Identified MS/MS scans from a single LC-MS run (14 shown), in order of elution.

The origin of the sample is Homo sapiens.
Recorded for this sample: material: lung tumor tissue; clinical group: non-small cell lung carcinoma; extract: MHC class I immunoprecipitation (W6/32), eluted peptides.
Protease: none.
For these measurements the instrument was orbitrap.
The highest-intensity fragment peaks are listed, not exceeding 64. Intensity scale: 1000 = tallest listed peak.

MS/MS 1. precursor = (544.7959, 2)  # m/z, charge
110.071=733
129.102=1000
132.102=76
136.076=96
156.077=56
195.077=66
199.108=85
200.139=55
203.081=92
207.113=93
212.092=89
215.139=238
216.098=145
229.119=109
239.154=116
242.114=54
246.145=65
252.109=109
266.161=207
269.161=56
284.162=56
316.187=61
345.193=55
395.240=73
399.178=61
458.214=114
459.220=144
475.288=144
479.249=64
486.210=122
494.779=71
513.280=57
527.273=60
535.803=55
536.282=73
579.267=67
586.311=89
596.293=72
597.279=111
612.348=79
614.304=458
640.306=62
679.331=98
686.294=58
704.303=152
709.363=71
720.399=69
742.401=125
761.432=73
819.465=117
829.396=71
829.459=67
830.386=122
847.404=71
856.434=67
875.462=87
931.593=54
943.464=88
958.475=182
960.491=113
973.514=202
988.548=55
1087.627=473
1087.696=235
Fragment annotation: 132.102 is y1+ +L | 246.145 is y2+ +N | 475.288 is y4+ +KT | 612.348 is y5+ +H | 960.491 is y8+ +SFN | 614.304 is b5+ | 742.401 is b6+ +K | 479.249 is b8++ +TN | 229.119 is y2-NH3+ | 709.363 is y6-NH3+ | 856.434 is y7-NH3+ | 943.464 is y8-NH3+ | 199.108 is b2-NH3+ | 345.193 is b3-H2O+ | 596.293 is b5-H2O+ | 597.279 is b5-NH3+ | 586.311 is a5+ | 536.282 is p-NH3++ | 399.178 is int FNH | 486.210 is int SFNH | 527.273 is int FNHK | 110.071 is imm H
Interpretation: KSFNHKTNL (prob. 99%)

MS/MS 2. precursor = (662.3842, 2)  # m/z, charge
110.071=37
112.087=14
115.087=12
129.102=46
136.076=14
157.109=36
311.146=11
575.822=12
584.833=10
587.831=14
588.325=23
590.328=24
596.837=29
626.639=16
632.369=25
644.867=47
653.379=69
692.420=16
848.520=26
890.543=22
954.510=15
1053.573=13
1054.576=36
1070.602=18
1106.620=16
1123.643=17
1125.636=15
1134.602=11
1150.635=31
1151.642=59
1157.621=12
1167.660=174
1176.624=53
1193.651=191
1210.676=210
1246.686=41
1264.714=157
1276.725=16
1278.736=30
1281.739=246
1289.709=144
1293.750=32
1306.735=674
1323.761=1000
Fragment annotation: 590.328 is y6+ | 1070.602 is y11+ | 1167.660 is y12+ +P | 890.543 is b8+ | 596.837 is b12++ | 954.510 is y10-NH3+ | 1053.573 is y11-NH3+ | 1150.635 is y12-NH3+ | 575.822 is y12-NH3++ | 587.831 is b12-H2O++ | 588.325 is b12-NH3++ | 653.379 is p-H2O++ | 1323.761 is p+ | 112.087 is imm R-NH3
Interpretation: RPVGPARRGASSL (prob. 90%)

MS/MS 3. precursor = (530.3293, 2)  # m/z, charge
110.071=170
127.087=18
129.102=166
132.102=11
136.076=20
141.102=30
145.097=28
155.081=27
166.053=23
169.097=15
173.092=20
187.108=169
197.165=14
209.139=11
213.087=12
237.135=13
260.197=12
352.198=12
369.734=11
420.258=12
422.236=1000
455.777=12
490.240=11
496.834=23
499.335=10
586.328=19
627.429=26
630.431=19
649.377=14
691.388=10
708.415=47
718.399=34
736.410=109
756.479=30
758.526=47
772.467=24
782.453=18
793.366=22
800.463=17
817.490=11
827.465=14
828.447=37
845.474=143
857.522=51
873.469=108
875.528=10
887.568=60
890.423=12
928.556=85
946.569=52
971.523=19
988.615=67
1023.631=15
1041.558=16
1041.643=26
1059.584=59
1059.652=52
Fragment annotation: 132.102 is y1+ +L | 260.197 is y2+ +K | 630.431 is y5+ +RLT | 758.526 is y6+ +K | 887.568 is y7+ +E | 988.615 is y8+ +T | 173.092 is b2+ +AT | 586.328 is b5+ +EKR | 800.463 is b7+ +LT | 928.556 is b8+ +K | 155.081 is b2-H2O+ | 782.453 is b7-H2O+ | 455.777 is b8-H2O++ | 145.097 is a2+ | 772.467 is a7+ | 1059.652 is p+
Interpretation: ATEKRLTKL (prob. 90%)

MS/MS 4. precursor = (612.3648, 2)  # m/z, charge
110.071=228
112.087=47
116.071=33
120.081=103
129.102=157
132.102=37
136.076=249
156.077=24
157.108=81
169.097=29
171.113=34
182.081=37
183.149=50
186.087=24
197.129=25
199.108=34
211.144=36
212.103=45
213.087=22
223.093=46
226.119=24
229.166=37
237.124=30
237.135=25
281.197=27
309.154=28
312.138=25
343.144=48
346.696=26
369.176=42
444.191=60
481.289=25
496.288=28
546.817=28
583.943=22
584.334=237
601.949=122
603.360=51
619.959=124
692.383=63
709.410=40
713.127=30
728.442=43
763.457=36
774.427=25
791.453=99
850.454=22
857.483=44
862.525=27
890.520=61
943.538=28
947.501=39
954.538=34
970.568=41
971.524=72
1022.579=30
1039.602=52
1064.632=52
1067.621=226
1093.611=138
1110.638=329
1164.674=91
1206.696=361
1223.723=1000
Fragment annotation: 132.102 is y1+ +L | 728.442 is y7+ | 857.483 is y8+ +E | 970.568 is y9+ +I | 1067.621 is y10+ +P | 496.288 is b4+ | 709.410 is b6+ +GR | 546.817 is b10++ | 237.135 is b2-NH3+ | 692.383 is b6-NH3+ | 346.696 is b6-NH3++ | 791.453 is b7-NH3+ | 890.520 is b8-NH3+ | 603.360 is p-H2O++ | 1223.723 is p+ | 112.087 is imm R-NH3
Interpretation: RPIEGRVVNAL (prob. 99%)

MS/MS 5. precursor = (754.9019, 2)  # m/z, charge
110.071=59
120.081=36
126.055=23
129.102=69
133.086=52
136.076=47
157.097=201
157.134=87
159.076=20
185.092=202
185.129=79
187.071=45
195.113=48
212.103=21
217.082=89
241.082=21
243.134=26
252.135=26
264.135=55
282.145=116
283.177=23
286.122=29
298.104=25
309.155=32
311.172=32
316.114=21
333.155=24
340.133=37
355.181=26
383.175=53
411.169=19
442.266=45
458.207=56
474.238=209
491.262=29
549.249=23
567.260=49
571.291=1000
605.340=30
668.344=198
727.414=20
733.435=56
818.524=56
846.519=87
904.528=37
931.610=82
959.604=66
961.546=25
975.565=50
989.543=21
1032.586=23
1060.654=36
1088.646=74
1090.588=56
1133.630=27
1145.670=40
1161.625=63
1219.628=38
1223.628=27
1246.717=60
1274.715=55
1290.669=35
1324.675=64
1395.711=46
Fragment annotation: 1223.628 is y10+ | 1324.675 is y11+ +T | 1395.711 is y12+ +A | 185.129 is b2+ +IA | 605.340 is b5+ +TYR | 733.435 is b6+ +K | 846.519 is b7+ +L | 959.604 is b8+ +L | 1088.646 is b9+ +E | 1145.670 is b10+ +G | 1274.715 is b11+ +E | 217.082 is y2-H2O+ | 157.134 is a2+ | 818.524 is a7+ | 931.610 is a8+ | 1060.654 is a9+ | 1246.717 is a11+ | 136.076 is imm Y
Interpretation: IATYRKLLEGEES (prob. 99%)

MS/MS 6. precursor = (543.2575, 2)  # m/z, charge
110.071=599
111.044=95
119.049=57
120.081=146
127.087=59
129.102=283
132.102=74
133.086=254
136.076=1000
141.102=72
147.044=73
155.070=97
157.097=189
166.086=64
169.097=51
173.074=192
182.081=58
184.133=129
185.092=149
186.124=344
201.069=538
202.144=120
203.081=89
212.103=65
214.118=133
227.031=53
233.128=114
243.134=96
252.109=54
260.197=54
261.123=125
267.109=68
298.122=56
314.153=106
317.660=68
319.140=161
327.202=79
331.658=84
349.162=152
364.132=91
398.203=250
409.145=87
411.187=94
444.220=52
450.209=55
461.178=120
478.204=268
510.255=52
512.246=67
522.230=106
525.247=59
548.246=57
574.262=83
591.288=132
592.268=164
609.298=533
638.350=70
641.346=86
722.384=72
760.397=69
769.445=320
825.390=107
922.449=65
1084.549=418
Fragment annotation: 132.102 is y1+ +L | 398.203 is y3+ +HE | 512.246 is y4+ +N | 609.298 is y5+ +P | 722.384 is y6+ +I | 825.390 is y7+ +C | 922.449 is y8+ +P | 261.123 is b2+ +YP | 364.132 is b3+ +C | 243.134 is y2-H2O+ | 591.288 is y5-H2O+ | 592.268 is y5-NH3+ | 233.128 is a2+ | 314.153 is int PCI | 349.162 is int PNH | 478.204 is int PNHE | 525.247 is int PCIPN | 110.071 is imm H | 136.076 is imm Y
Interpretation: YPCIPNHEL (prob. 99%)

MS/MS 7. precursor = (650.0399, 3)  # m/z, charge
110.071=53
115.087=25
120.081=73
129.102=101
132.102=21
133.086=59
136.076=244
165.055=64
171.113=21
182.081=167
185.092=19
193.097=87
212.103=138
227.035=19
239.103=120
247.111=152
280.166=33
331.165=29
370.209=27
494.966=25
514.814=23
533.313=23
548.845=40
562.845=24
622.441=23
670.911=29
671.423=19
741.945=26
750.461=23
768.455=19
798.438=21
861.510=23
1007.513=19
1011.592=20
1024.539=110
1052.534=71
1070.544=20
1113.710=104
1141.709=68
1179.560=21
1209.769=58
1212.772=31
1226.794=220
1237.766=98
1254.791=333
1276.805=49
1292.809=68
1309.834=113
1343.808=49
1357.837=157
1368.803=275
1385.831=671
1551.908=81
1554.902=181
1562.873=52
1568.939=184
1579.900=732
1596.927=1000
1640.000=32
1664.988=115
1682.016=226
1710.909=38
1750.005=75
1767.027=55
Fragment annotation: 182.081 is y1+ +Y | 239.103 is y2+ +G | 514.814 is b8++ | 1141.709 is b9+ +I | 1254.791 is b10+ +L | 1385.831 is b11+ +M | 741.945 is b12++ +P | 1596.927 is b13+ +N | 1767.027 is b15+ +IG | 120.081 is b2-NH3++ | 1011.592 is b8-NH3+ | 562.845 is b9-NH3++ | 1237.766 is b10-NH3+ | 1368.803 is b11-NH3+ | 1579.900 is b13-NH3+ | 1750.005 is b15-NH3+ | 1113.710 is a9+ | 1226.794 is a10+ | 1357.837 is a11+ | 1568.939 is a13+ | 171.113 is int IG | 212.103 is int PN | 136.076 is imm Y
Interpretation: VRRRFKGQILMPNIGY (prob. 99%)

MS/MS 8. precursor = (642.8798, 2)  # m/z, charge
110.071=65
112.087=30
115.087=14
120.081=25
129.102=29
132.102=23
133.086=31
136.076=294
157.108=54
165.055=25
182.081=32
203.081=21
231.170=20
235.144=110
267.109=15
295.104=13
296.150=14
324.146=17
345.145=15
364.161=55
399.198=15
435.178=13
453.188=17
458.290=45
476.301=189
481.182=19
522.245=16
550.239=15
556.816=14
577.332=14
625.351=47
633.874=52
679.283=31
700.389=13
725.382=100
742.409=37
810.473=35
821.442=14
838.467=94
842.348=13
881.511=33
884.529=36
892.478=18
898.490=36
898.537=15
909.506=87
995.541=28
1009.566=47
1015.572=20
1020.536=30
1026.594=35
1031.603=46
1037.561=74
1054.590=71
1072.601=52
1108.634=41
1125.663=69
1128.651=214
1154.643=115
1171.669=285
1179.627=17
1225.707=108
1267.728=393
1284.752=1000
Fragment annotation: 132.102 is y1+ +L | 231.170 is y2+ +V | 884.529 is y8+ | 1031.603 is y9+ +F | 1128.651 is y10+ +P | 742.409 is b6+ | 1054.590 is b9+ +LAQ | 577.332 is b10++ +V | 725.382 is b6-NH3+ | 838.467 is b7-NH3+ | 909.506 is b8-NH3+ | 1037.561 is b9-NH3+ | 1026.594 is a9+ | 633.874 is p-H2O++ | 1284.752 is p+ | 112.087 is imm R-NH3 | 120.081 is imm F
Interpretation: RPFNARLAQVL (prob. 99%)

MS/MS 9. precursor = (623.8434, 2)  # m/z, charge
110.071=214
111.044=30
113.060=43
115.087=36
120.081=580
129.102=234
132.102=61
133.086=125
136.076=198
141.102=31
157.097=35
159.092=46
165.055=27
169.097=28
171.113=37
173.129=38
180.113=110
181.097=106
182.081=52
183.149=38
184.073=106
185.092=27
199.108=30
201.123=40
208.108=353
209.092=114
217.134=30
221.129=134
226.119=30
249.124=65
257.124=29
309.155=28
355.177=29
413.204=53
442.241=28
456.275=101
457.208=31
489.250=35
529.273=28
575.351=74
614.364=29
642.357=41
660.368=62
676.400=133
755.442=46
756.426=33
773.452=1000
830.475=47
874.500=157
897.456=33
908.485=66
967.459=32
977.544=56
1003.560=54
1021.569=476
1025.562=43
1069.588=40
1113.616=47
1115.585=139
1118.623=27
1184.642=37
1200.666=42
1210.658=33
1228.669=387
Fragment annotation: 132.102 is y1+ +L | 575.351 is y5+ | 676.400 is y6+ +T | 773.452 is y7+ +P | 874.500 is y8+ +T | 1021.569 is y9+ +F | 1118.623 is y10+ +P | 226.119 is b2+ +QP | 1115.585 is b10+ | 755.442 is y7-H2O+ | 756.426 is y7-NH3+ | 1003.560 is y9-H2O+ | 208.108 is b2-H2O+ | 209.092 is b2-NH3+ | 355.177 is b3-H2O+ | 457.208 is b4-NH3+ | 897.456 is b8-H2O+ | 171.113 is int TP-CO | 173.129 is int SL-CO | 181.097 is int TP-H2O | 199.108 is int TP | 201.123 is int SL | 221.129 is int FT-CO | 249.124 is int FT | 442.241 is int PTSR | 529.273 is int PTSRS | 642.357 is int PTSRSL | 120.081 is imm F
Interpretation: QPFTPTSRSLL (prob. 99%)

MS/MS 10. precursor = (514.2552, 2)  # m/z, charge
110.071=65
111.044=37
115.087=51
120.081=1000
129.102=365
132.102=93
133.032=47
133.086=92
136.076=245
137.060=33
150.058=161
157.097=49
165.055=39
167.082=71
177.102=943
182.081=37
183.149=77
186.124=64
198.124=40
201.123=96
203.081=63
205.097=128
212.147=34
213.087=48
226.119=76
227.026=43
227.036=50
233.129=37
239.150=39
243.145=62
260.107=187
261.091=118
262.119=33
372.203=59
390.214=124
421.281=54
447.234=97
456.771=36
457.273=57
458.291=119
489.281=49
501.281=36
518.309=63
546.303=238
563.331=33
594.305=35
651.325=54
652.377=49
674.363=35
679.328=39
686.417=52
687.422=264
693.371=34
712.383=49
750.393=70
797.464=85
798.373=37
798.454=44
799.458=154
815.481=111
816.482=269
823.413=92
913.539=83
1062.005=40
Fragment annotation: 150.058 is y1+ +M | 823.413 is y8+ | 205.097 is b2+ +GF | 262.119 is b3+ +G | 447.234 is b5+ +GK | 594.305 is b6+ +F | 651.325 is b7+ +G | 750.393 is b8+ +V | 260.107 is y2-H2O+ | 261.091 is y2-NH3+ | 177.102 is a2+ | 243.145 is int GGK | 390.214 is int FGGK | 120.081 is imm F
Interpretation: GFGGKFGVQM (prob. 98%)

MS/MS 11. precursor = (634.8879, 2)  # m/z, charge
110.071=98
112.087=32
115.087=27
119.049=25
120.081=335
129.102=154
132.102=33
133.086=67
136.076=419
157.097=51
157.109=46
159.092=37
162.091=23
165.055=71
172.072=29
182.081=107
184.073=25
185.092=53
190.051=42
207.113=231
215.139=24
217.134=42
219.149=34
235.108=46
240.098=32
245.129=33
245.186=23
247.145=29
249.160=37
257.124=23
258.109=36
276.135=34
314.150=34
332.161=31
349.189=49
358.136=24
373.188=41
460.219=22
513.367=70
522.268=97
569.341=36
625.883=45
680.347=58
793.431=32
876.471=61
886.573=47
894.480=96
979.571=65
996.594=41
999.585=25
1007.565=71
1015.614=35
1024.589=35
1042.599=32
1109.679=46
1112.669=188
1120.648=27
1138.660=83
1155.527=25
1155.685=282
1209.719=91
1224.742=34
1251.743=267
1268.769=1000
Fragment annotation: 132.102 is y1+ +L | 245.186 is y2+ +L | 886.573 is y8+ | 1015.614 is y9+ +E | 1112.669 is y10+ +P | 349.189 is b6++ | 1024.589 is b9+ +ITL | 569.341 is b10++ +L | 680.347 is b6-NH3+ | 793.431 is b7-NH3+ | 894.480 is b8-NH3+ | 1007.565 is b9-NH3+ | 1120.648 is b10-NH3+ | 996.594 is a9+ | 625.883 is p-H2O++ | 1268.769 is p+ | 112.087 is imm R-NH3
Interpretation: RPEASRITLLL (prob. 90%)

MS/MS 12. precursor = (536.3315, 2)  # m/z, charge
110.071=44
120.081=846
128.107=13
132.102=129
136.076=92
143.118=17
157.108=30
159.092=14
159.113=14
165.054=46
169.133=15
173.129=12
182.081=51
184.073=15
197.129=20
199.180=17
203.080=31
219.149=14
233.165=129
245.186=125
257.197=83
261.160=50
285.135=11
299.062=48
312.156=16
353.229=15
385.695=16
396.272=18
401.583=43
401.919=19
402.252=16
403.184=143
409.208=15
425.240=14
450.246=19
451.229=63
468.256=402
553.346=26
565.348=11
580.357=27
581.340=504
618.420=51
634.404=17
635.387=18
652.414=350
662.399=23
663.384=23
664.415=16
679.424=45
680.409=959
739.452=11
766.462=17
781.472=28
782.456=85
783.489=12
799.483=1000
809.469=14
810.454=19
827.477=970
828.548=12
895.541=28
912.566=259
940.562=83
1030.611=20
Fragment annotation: 132.102 is y1+ +L | 245.186 is y2+ +L | 353.229 is b3+ +RPV | 468.256 is b4+ +D | 581.340 is b5+ +I | 680.409 is b6+ +V | 827.477 is b7+ +F | 940.562 is b8+ +L | 450.246 is b4-H2O+ | 451.229 is b4-NH3+ | 662.399 is b6-H2O+ | 663.384 is b6-NH3+ | 809.469 is b7-H2O+ | 810.454 is b7-NH3+ | 553.346 is a5+ | 652.414 is a6+ | 799.483 is a7+ | 912.566 is a8+ | 169.133 is int PV-CO | 197.129 is int PV | 233.165 is int FL-CO | 261.160 is int FL | 312.156 is int PVD | 425.240 is int PVDI | 120.081 is imm F
Interpretation: RPVDIVFLL (prob. 99%)

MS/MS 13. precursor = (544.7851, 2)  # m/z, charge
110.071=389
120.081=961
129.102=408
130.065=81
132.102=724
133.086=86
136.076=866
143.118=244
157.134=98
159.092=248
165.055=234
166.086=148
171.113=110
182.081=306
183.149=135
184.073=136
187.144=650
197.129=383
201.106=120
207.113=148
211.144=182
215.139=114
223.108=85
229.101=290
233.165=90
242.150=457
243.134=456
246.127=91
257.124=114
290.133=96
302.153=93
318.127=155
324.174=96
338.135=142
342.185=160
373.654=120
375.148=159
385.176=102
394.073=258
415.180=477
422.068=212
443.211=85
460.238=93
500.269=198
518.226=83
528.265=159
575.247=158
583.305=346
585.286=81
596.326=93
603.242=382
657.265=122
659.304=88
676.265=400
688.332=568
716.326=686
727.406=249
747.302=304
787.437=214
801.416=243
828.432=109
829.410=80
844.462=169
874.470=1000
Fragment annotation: 132.102 is y1+ +L | 211.144 is b2+ +LP | 342.185 is b3+ +M | 528.265 is b4+ +W | 659.304 is b5+ +M | 716.326 is b6+ +G | 829.410 is b7+ +L | 242.150 is y2-H2O+ | 243.134 is y2-NH3+ | 324.174 is b3-H2O+ | 183.149 is a2+ | 500.269 is a4+ | 688.332 is a6+ | 801.416 is a7+ | 159.092 is imm W
Interpretation: LPMWMGLQL (prob. 99%)

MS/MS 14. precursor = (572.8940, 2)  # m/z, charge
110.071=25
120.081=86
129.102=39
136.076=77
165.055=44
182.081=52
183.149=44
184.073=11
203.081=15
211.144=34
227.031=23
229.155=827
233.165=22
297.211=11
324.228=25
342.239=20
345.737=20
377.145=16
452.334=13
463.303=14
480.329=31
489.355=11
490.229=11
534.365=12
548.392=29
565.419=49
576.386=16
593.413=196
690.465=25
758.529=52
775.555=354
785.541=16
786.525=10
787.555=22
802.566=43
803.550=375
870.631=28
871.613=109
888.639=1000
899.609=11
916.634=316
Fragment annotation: 229.155 is y2+ +PL | 342.239 is y3+ +L | 480.329 is b4+ | 593.413 is b5+ +L | 297.211 is b5++ | 690.465 is b6+ +P | 345.737 is b6++ | 803.550 is b7+ +L | 916.634 is b8+ +L | 211.144 is y2-H2O+ | 324.228 is y3-H2O+ | 463.303 is b4-NH3+ | 576.386 is b5-NH3+ | 785.541 is b7-H2O+ | 786.525 is b7-NH3+ | 899.609 is b8-NH3+ | 452.334 is a4+ | 565.419 is a5+ | 775.555 is a7+ | 888.639 is a8+ | 534.365 is int PLLLP
Interpretation: RPLLLPLLPL (prob. 99%)